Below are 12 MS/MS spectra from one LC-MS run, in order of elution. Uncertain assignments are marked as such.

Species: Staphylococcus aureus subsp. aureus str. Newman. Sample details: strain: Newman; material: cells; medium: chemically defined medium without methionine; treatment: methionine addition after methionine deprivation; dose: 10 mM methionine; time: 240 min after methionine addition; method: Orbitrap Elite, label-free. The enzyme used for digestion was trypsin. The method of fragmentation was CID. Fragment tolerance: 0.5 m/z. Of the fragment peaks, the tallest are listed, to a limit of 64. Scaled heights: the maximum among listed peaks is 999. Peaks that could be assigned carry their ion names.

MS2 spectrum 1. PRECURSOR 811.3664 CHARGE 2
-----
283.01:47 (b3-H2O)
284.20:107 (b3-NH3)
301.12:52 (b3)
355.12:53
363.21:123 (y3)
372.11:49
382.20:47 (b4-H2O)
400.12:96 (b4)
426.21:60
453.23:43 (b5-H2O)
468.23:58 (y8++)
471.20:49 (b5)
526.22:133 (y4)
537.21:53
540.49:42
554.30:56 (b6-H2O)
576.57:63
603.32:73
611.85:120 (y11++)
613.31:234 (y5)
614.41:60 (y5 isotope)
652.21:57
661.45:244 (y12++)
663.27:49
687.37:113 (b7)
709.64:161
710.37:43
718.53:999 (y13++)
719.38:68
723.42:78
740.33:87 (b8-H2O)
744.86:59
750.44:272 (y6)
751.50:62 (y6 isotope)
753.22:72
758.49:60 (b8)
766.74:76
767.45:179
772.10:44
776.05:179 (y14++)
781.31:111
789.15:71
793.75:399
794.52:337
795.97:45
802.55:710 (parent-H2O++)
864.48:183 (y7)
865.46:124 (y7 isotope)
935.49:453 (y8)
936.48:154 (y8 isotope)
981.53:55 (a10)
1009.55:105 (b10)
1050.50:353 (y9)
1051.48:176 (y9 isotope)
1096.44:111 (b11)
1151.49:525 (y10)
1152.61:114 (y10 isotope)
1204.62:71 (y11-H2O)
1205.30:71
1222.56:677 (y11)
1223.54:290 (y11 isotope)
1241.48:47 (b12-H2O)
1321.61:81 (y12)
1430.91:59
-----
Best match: AN[+0.9840]NVATDANHSYTSR
Chance of being right: 60%
Other candidates: ANN[+0.9840]VATDANHSYTSR 35%

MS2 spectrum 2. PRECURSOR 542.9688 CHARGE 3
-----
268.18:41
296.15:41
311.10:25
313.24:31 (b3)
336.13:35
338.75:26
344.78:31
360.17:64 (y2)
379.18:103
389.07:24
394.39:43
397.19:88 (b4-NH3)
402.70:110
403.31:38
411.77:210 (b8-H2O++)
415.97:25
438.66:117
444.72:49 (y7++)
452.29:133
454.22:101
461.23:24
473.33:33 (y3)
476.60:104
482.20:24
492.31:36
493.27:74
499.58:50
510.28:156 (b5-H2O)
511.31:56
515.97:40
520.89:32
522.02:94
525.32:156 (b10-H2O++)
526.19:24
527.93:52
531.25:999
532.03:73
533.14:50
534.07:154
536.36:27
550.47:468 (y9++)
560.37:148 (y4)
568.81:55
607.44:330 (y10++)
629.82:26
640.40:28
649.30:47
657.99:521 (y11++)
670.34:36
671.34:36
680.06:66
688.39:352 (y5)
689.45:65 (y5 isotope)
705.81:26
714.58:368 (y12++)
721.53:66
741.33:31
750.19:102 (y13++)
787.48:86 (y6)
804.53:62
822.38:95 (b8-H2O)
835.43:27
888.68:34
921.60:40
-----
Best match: QAITNPNTVQSIK[+57.0215]R
Chance of being right: 75%

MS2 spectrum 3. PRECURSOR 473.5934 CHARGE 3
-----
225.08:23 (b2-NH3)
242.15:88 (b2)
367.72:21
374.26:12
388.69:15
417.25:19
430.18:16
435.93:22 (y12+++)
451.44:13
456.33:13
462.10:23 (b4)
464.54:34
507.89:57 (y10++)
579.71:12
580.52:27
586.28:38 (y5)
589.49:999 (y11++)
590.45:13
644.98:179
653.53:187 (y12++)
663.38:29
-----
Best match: IQYGGSVKPN[+0.9840]NIK
Chance of being right: 80%
Other candidates: IQYGGSVKPNN[+0.9840]IK 15%

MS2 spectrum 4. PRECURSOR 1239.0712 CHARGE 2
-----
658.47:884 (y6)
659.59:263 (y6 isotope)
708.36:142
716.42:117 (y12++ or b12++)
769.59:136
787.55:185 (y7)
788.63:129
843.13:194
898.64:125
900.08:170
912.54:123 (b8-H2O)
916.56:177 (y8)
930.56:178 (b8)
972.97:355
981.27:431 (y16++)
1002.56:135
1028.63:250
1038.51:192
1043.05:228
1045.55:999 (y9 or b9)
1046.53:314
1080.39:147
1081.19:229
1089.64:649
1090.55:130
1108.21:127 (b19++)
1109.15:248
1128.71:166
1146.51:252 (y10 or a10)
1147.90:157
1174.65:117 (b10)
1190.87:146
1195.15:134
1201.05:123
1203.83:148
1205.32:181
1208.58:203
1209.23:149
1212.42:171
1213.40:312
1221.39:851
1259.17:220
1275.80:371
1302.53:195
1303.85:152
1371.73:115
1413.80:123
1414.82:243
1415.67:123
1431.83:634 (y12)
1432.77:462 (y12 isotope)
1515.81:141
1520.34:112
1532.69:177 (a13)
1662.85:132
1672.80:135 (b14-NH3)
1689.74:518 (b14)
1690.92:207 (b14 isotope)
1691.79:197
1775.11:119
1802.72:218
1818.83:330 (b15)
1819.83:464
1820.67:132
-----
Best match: AVESEYNHDERTEEEPSVLSR selected as M+1
Chance of being right: 55%
Other candidates: AVESEYN[+0.9840]HDERTEEEPSVLSR 40%

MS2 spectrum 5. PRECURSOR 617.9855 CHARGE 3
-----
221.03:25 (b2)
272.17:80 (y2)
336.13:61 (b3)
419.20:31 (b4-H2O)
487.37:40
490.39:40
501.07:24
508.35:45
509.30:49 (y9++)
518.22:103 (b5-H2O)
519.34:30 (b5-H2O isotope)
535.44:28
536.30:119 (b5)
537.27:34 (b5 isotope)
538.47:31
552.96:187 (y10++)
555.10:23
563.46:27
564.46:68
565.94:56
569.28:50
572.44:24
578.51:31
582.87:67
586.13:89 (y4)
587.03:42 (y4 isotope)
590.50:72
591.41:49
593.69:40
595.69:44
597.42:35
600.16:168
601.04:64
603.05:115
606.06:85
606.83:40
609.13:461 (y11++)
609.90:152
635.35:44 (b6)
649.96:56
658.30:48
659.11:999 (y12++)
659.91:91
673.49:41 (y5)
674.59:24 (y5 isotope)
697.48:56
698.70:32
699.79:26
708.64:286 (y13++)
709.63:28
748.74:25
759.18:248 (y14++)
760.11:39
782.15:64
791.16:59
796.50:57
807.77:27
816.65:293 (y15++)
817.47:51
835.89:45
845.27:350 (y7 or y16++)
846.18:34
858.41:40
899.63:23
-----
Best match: YGDTVVLSTATASK[+57.0215]EPR
Chance of being right: 50%
Other candidates: YGDTVVLSTATASKE[+57.0215]PR 25%

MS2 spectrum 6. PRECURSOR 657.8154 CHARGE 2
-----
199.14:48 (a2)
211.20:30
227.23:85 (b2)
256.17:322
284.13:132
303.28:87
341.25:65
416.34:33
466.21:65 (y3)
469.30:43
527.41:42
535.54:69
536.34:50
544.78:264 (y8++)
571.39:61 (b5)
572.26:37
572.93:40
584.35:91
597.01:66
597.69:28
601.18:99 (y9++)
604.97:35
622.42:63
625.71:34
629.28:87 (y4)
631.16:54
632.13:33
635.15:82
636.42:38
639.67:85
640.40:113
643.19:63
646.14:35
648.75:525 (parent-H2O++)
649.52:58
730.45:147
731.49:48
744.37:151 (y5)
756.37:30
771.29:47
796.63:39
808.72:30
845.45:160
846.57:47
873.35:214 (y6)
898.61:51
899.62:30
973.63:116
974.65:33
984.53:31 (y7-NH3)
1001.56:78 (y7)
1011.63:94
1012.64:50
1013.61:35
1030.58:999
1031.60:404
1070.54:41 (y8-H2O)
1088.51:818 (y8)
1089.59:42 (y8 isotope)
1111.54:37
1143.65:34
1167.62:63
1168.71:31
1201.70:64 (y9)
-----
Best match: ILSQEDYFD[+57.0215]K
Chance of being right: 50%
Other candidates: ILSQEDYFDK[+57.0215] 15%; ILSQED[+57.0215]YFDK 5%

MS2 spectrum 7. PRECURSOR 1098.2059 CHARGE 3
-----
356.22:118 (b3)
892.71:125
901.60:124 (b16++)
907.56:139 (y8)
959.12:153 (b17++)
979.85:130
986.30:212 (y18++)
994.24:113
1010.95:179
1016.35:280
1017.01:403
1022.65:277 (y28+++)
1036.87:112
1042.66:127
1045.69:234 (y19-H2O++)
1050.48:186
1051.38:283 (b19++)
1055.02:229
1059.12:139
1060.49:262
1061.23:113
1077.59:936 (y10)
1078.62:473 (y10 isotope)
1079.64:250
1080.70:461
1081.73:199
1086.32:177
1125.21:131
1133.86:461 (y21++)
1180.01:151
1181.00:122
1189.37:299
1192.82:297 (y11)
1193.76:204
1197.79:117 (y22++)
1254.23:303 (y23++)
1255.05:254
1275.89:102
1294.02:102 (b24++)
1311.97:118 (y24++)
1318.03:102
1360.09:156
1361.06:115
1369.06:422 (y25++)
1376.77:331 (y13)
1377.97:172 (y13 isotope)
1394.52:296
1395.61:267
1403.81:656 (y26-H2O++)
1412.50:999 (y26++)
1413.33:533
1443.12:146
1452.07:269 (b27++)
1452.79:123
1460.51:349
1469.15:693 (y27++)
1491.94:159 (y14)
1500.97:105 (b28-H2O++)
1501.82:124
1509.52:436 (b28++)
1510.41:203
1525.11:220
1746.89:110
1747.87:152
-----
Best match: LNQISN[+0.9840]DIQSAHTSYKDAIDGLSLSDDDKK
Chance of being right: 45%
Other candidates: LNQISNDIQ[+0.9840]SAHTSYKDAIDGLSLSDDDKK 15%; LNQISNDIQSAHTSYKDAIDGLSLSDDDKK selected as M+1 5%

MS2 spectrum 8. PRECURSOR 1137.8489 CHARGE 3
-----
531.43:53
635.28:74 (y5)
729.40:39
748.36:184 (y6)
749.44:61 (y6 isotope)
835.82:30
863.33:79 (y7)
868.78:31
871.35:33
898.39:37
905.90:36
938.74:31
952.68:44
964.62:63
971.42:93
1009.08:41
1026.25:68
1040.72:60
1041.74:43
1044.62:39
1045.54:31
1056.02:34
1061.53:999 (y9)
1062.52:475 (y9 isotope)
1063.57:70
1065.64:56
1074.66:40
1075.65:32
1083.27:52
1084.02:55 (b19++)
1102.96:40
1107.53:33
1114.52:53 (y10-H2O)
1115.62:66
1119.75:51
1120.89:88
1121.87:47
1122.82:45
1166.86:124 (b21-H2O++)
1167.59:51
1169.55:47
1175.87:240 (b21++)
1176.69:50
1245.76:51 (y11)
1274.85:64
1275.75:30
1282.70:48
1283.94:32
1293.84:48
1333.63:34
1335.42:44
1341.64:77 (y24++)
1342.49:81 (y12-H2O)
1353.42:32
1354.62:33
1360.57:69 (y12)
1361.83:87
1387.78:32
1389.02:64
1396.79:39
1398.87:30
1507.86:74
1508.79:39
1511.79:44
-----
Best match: LDEK[+58.0055]GEPTLELNDDGGYFDLAPTDLGENC[+57.0215]R
Chance of being right: 35%

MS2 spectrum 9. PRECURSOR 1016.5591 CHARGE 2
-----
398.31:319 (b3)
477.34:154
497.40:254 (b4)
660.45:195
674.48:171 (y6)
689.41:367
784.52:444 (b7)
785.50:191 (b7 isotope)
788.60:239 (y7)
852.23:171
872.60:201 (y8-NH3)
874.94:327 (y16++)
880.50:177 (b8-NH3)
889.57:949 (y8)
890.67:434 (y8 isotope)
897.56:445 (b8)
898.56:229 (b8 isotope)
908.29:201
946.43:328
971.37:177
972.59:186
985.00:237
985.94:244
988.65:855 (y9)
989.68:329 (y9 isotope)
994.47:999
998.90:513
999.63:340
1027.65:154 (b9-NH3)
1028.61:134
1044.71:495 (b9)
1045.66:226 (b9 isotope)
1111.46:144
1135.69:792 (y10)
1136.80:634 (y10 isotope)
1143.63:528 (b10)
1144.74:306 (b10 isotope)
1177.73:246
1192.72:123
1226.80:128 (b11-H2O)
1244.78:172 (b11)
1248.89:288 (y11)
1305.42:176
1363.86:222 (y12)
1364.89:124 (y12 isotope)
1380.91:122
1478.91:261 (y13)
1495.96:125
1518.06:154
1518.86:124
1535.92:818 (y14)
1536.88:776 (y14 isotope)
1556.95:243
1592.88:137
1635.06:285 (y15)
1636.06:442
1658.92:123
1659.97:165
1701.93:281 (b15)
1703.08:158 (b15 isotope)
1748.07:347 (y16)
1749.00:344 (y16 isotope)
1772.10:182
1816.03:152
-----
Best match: [+57.0215]-VQLVGDDLFVTNTEILAK
Chance of being right: 30%

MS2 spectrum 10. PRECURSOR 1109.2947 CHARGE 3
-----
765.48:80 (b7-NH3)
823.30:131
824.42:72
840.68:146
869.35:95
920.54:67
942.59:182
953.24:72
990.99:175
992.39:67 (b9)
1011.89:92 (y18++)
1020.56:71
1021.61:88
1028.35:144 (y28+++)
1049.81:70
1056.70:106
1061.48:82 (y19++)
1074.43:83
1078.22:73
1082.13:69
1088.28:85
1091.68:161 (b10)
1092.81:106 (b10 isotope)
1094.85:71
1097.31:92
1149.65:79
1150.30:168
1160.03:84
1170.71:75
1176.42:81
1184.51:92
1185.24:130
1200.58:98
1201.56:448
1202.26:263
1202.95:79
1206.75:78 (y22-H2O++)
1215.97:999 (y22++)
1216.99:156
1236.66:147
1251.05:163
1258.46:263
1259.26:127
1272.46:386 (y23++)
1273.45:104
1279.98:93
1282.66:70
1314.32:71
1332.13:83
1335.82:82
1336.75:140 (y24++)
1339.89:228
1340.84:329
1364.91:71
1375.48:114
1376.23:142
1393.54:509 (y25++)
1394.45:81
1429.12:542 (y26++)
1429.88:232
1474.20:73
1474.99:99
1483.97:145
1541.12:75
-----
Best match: ELLIANQLPVIVHEASATDKLHQLFQVIGK selected as M+1
Chance of being right: 35%
Other candidates: ELLIANQLPVIVHEASATDKLHQ[+0.9840]LFQVIGK 25%; ELLIANQLPVIVHEASATDKLHQLFQ[+0.9840]VIGK 20%

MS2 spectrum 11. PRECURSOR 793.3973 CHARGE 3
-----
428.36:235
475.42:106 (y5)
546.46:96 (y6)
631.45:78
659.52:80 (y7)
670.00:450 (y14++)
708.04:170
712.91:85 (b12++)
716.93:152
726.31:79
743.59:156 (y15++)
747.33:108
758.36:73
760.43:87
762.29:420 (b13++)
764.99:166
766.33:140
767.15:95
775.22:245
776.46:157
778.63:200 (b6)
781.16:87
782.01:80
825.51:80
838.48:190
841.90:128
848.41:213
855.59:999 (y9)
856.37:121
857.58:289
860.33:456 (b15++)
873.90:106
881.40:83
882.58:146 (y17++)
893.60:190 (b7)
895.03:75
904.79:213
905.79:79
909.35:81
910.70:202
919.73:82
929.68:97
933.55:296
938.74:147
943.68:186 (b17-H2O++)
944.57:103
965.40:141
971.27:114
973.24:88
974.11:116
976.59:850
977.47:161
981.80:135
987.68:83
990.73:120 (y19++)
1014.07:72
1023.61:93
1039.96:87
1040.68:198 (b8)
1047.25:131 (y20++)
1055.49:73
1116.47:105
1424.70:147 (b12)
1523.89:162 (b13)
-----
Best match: [+57.0215]-DLLSEYDFPGDDVPVIAGSALK
Chance of being right: 60%
Other candidates: D[+57.0215]LLSEYDFPGDDVPVIAGSALK 10%

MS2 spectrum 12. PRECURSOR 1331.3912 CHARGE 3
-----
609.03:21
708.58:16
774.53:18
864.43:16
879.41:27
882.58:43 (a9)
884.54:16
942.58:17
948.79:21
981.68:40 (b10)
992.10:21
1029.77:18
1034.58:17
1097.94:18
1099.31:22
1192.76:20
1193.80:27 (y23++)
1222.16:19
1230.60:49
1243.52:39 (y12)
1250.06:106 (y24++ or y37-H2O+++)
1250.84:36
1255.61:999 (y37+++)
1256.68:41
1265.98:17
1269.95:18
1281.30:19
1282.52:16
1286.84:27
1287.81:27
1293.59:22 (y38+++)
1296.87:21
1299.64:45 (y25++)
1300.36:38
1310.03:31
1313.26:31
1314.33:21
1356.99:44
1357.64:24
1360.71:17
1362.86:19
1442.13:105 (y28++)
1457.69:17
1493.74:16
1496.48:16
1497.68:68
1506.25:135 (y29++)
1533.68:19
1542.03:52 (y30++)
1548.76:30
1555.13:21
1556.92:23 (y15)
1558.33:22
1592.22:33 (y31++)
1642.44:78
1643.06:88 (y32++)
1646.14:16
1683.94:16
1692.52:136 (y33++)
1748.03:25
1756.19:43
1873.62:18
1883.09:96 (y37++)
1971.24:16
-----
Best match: NIPGVQVTTAQGLN[+0.9840]VLDITNADSLVITEAAAKKVEEVLG
Chance of being right: 55%
Other candidates: NIPGVQVTTAQGLNVLDITN[+0.9840]ADSLVITEAAAKKVEEVLG 15%; NIPGVQVTTAQ[+0.9840]GLNVLDITNADSLVITEAAAKKVEEVLG 15%